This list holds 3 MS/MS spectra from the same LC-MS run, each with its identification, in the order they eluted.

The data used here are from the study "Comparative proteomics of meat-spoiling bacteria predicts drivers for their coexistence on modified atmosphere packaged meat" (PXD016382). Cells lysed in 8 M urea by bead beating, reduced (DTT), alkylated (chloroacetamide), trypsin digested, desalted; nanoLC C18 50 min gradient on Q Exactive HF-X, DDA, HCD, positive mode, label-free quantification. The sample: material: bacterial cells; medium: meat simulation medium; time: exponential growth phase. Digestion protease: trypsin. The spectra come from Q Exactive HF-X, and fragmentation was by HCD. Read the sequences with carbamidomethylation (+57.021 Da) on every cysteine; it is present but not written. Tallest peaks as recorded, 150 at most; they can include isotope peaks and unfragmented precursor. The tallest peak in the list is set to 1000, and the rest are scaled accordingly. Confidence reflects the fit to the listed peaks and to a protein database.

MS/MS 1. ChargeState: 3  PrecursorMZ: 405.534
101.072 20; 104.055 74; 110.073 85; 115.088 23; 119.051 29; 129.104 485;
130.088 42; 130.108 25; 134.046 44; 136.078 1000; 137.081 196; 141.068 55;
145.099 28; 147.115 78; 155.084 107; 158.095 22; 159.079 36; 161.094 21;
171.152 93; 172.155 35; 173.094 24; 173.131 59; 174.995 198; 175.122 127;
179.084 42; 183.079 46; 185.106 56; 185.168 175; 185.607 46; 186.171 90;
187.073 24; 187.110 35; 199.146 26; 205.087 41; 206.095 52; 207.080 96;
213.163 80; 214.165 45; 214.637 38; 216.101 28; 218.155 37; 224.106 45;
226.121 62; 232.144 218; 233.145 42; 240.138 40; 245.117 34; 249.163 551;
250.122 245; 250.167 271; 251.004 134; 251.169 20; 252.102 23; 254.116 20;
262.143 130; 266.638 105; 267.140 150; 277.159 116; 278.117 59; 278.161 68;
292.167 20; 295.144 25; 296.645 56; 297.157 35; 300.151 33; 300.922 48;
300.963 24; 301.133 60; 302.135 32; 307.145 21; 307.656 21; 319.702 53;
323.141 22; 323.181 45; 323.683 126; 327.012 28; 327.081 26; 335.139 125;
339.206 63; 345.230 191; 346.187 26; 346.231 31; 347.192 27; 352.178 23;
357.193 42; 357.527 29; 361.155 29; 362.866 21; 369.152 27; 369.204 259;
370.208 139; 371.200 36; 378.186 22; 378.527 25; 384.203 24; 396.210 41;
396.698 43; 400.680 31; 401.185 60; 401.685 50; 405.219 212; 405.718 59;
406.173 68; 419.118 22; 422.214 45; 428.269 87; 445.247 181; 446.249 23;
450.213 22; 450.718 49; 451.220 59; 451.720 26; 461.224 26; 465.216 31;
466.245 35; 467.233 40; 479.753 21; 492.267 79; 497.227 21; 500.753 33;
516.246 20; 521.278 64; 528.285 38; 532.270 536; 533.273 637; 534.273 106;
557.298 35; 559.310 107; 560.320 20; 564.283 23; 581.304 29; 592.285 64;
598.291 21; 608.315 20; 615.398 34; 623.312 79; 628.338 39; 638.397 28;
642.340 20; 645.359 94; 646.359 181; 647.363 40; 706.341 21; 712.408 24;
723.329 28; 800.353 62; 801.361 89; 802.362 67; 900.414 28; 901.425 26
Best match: KTSGAM(+15.99)MM(+15.99)LGR
Estimated probability: 90%
Also possible: none found
Mods: oxidation on M6 and oxidation on M8
Theoretical neutral mass: 1213.5617 Da
Intensity explained: 12%
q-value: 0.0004
Species: Brochothrix thermosphacta
Order not shown by the fragments: K1-A5
Assignments: 232.14 = y2; 345.23 = y3; 445.25 = b5; 175.12 = y1; 559.31 = y5-CH4SO; 428.27 = y4-CH4SO; 492.27 = y4; 623.31 = y5; 104.06 = imm M; 592.29 = b6; 296.65 = b6²⁺; 233.15 = y2+i; 528.29 = b6-CH4SO; 346.23 = y3+i; 723.33 = b7; 384.20 = prec-CH4SO³⁺; 446.25 = b5+i; 158.10 = y1-NH3

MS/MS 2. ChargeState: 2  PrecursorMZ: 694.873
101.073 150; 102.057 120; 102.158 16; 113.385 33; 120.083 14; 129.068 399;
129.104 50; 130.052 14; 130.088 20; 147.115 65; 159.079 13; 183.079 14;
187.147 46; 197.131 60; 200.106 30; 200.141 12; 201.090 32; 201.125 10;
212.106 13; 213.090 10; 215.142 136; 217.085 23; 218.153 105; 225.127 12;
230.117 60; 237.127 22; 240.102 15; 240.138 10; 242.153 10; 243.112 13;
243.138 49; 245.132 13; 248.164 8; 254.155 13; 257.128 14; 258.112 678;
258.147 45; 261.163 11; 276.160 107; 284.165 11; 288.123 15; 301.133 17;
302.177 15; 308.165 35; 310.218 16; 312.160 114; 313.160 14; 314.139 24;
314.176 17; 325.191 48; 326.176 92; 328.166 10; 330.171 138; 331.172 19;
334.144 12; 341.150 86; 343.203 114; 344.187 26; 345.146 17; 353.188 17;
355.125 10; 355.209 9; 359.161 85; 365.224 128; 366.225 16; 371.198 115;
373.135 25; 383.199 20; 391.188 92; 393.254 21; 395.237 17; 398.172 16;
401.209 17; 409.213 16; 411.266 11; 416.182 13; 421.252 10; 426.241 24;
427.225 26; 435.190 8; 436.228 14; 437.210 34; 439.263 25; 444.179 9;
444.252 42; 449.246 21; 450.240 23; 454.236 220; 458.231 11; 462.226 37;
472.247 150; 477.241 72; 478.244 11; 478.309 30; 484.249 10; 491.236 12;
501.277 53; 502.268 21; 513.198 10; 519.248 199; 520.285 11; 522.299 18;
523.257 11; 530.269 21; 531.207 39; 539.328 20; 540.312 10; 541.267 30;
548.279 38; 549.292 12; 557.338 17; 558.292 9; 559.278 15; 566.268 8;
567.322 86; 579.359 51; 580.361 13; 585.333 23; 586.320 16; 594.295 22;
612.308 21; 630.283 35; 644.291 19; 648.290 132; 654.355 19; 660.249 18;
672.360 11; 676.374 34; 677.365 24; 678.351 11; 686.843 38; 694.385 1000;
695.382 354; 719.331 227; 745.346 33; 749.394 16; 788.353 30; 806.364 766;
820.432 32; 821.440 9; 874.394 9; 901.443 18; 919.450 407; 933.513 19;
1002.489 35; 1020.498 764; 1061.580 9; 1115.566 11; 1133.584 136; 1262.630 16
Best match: AQQQLATFPQEK
Estimated probability: 90%
Also possible: none found
Mods: none
Theoretical neutral mass: 1387.7096 Da
Intensity explained: 8%
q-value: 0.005
Order not shown by the fragments: A1-Q2, T7-F8, P9-Q10
Assignments: 101.07 = imm Q; 102.06 = imm E; 276.16 = y2; 147.12 = y1; 501.28 = y4; 129.10 = y1-H2O; 258.15 = y2-H2O; 820.43 = y7; 200.11 = b2; 130.09 = y1-NH3; 933.51 = y8; 749.39 = y6; 586.32 = y10-H2O²⁺; 120.08 = imm F; 183.08 = b2-NH3; 328.17 = b3; 484.25 = y4-NH3; 1061.58 = y9; 821.44 = y7+i
Looks chimeric with: GAEITISAEGADEK, charge 2, m/z 695.85; its peaks: 129.07 = b2; 258.11 = b3; 371.20 = b4; 391.19 = y3; 462.23 = y4; 472.25 = b5; 519.25 = y5; 585.33 = b6; 648.29 = y6; 719.33 = y7; 806.36 = y8; 919.45 = y9; 1020.50 = y10; 1133.58 = y11; 1262.63 = y12

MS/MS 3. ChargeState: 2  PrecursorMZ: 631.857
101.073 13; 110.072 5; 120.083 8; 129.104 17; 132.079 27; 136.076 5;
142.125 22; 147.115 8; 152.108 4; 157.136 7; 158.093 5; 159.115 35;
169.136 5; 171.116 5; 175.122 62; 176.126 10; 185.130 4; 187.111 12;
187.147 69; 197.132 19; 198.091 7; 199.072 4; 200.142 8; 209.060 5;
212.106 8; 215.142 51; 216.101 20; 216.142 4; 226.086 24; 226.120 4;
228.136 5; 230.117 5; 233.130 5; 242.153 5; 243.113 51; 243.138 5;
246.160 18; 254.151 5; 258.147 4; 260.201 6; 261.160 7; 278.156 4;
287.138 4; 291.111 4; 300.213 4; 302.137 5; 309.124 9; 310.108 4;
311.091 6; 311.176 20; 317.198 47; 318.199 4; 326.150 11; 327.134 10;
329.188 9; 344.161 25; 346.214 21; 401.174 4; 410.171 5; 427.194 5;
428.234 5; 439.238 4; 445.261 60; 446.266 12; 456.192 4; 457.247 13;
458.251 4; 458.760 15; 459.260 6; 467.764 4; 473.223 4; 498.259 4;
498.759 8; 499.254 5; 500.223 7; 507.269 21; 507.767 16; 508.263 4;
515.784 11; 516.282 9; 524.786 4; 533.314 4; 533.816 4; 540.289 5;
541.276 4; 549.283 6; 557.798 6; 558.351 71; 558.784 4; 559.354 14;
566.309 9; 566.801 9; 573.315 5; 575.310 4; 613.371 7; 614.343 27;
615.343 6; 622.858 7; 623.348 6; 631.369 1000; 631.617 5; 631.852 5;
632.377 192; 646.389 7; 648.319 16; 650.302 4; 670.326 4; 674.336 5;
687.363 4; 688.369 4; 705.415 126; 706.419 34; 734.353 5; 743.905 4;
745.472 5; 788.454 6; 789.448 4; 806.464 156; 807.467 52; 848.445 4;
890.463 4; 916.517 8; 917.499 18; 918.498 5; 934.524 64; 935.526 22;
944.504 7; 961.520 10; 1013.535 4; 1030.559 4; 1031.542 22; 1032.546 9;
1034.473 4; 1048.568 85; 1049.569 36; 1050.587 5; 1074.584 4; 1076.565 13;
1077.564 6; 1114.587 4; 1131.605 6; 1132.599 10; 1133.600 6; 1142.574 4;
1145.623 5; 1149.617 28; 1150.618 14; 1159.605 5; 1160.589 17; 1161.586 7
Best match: ITNQTFLQAAR
Estimated probability: 99%
Also possible: none found
Mods: none
Theoretical neutral mass: 1261.6779 Da
Intensity explained: 41%
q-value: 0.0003
Species: Brochothrix thermosphacta
Order not shown by the fragments: F6-L7
Assignments: 806.46 = y7; 705.42 = y6; 1048.57 = y9; 187.15 = a2; 934.52 = y8; 175.12 = y1; 445.26 = y4; 807.47 = y7+i; 215.14 = b2; 243.11 = int NQ; 317.20 = y3; 1049.57 = y9+i; 706.42 = y6+i; 1149.62 = y10; 344.16 = int TNQ; 935.53 = y8+i; 1031.54 = y9-NH3; 311.18 = b3-H2O; 216.10 = int TN; 197.13 = b2-H2O; 246.16 = y2; 917.50 = y8-NH3; 458.76 = y8-H2O²⁺; 1150.62 = y10+i; 457.25 = b4; 101.07 = imm Q; 446.27 = y4+i; 326.15 = int TNQ-H2O; 515.78 = y9-H2O²⁺; 1132.60 = y10-NH3; 176.13 = y1+i; 516.28 = y9-H2O²⁺+i; 566.31 = y10-H2O²⁺; 1032.55 = y9-NH3+i; 566.80 = y10-NH3²⁺; 329.19 = b3; 212.11 = int QT-H2O; 120.08 = imm F; 916.52 = y8-H2O; 198.09 = int TN-H2O; 623.35 = prec-NH3²⁺; 788.45 = y7-H2O; 1131.61 = y10-H2O; 1133.60 = y10-NH3+i; 459.26 = y8-H2O²⁺+i; 631.85 = prec²⁺; 918.50 = y8-NH3+i; 540.29 = b5-H2O; 230.12 = int QT; 242.15 = int LQ; 428.23 = y4-NH3; 158.09 = y1-NH3; 458.25 = b4+i; 1030.56 = y9-H2O; 467.76 = y8²⁺; 575.31 = y10²⁺; 524.79 = y9²⁺; 318.20 = y3+i; 439.24 = b4-H2O